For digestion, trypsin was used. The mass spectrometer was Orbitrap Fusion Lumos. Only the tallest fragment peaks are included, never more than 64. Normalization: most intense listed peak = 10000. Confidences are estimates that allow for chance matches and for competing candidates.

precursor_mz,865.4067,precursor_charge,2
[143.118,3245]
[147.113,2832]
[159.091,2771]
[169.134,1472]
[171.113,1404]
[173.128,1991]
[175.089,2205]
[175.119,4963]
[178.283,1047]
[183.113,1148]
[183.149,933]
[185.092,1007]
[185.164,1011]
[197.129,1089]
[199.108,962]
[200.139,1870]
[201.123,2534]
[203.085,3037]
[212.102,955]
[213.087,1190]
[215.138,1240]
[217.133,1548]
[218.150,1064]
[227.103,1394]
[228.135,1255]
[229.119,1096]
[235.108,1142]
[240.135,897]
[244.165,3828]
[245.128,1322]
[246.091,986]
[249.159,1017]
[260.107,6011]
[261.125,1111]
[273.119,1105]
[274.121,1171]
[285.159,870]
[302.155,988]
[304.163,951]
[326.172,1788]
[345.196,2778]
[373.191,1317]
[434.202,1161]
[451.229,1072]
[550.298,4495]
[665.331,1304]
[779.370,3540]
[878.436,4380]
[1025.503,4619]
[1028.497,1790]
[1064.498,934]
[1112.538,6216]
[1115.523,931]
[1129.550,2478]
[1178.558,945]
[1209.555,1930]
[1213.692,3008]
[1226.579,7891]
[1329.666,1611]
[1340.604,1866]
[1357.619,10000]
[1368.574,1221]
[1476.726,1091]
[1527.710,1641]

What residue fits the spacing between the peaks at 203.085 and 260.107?
Gap: 57.022 | Match: glycine (G) | Residue mass: 57.021

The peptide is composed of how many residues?
The peptide is 15 residues long.

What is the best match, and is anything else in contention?
AMGIMNSFVNDVFER
P(correct): 99%

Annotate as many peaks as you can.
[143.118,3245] GI-CO internal
[147.113,2832] unassigned
[159.091,2771] unassigned
[169.134,1472] unassigned
[171.113,1404] GI internal
[173.128,1991] unassigned
[175.089,2205] a(2)
[175.119,4963] y(1)
[178.283,1047] unassigned
[183.113,1148] unassigned
[183.149,933] unassigned
[185.092,1007] unassigned
[185.164,1011] unassigned
[197.129,1089] unassigned
[199.108,962] unassigned
[200.139,1870] unassigned
[201.123,2534] unassigned
[203.085,3037] b(2)
[212.102,955] unassigned
[213.087,1190] unassigned
[215.138,1240] unassigned
[217.133,1548] unassigned
[218.150,1064] unassigned
[227.103,1394] unassigned
[228.135,1255] unassigned
[229.119,1096] unassigned
[235.108,1142] SF internal
[240.135,897] unassigned
[244.165,3828] unassigned
[245.128,1322] unassigned
[246.091,986] MN internal
[249.159,1017] unassigned
[260.107,6011] b(3)
[261.125,1111] unassigned
[273.119,1105] unassigned
[274.121,1171] unassigned
[285.159,870] unassigned
[302.155,988] MGI internal
[304.163,951] y(2)
[326.172,1788] unassigned
[345.196,2778] a(4)
[373.191,1317] b(4)
[434.202,1161] y(3)-NH3
[451.229,1072] y(3)
[550.298,4495] y(4)
[665.331,1304] y(5)
[779.370,3540] y(6)
[878.436,4380] y(7)
[1025.503,4619] y(8)
[1028.497,1790] unassigned
[1064.498,934] unassigned
[1112.538,6216] y(9)
[1115.523,931] unassigned
[1129.550,2478] unassigned
[1178.558,945] unassigned
[1209.555,1930] y(10)-NH3
[1213.692,3008] unassigned
[1226.579,7891] y(10)
[1329.666,1611] unassigned
[1340.604,1866] y(11)-NH3
[1357.619,10000] y(11)
[1368.574,1221] unassigned
[1476.726,1091] unassigned
[1527.710,1641] unassigned